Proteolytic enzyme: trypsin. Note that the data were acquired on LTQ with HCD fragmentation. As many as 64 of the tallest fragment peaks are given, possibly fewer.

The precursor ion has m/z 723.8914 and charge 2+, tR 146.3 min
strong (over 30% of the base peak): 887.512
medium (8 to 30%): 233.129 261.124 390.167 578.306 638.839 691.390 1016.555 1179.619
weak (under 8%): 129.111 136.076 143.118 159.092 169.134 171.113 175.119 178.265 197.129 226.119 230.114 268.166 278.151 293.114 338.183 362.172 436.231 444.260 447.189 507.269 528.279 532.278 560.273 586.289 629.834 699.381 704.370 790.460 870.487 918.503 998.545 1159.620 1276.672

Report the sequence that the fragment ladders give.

Neutral mass 1445.768 Da (precursor m/z 723.8914, 2+).

The y ladder begins at 19.018 (water plus a proton) and is read from the C-terminus:
y1 175.119: +156.101 = R
y3 436.231: +261.112 = a gap that could be F + N
y4 507.269: +71.038 = A
y5 578.306: +71.037 = A
y6 691.390: +113.084 = L/I
y7 790.460: +99.070 = V
y8 887.512: +97.052 = P
y9 1016.555: +129.043 = E
y10 1179.619: +163.064 = Y
y11 1276.672: +97.053 = P
Between the last y ion and the whole peptide (MH+): 170.10 = a gap that could be A + V, or G + L/I

In the b series, reading runs from the N-terminus and begins at a proton (1.007):
b2 171.113: +170.106 = a gap that could be A + V, or G + L/I
b3 268.166: +97.053 = P
b5 560.273: +292.107 = a gap that could be E + Y

Combined: [gap 170.106]PYEPVLAA[gap 261.112]R. These steps give only the mass of each gap. L is written for L/I.

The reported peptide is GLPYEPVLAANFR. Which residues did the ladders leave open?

170.106 = GL (calculated 170.106)
261.112 = NF (calculated 261.111)
Its calculated mass is 1445.767 Da, and the precursor gives 1445.768.

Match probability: 99%
Fragment annotation:
- imm(Y), 136.076
- a(2), 143.118
- internal-PV-CO, 169.134
- b(2), 171.113
- y(1), 175.119
- internal-PV, 197.129
- internal-PY-CO, 233.129
- internal-PY, 261.124
- b(3), 268.166
- internal-YE, 293.114
- internal-PYE, 390.167
- y(3), 436.231
- y(8)^2, 444.260
- y(4), 507.269
- a(5), 532.278
- b(5), 560.273
- y(5), 578.306
- internal-PYEPV, 586.289
- y(11)-H2O^2, 629.834
- y(11)^2, 638.839
- y(6), 691.390
- y(7), 790.460
- y(8)-NH3, 870.487
- y(8), 887.512
- y(9)-H2O, 998.545
- y(9), 1016.555
- y(10), 1179.619
- y(11), 1276.672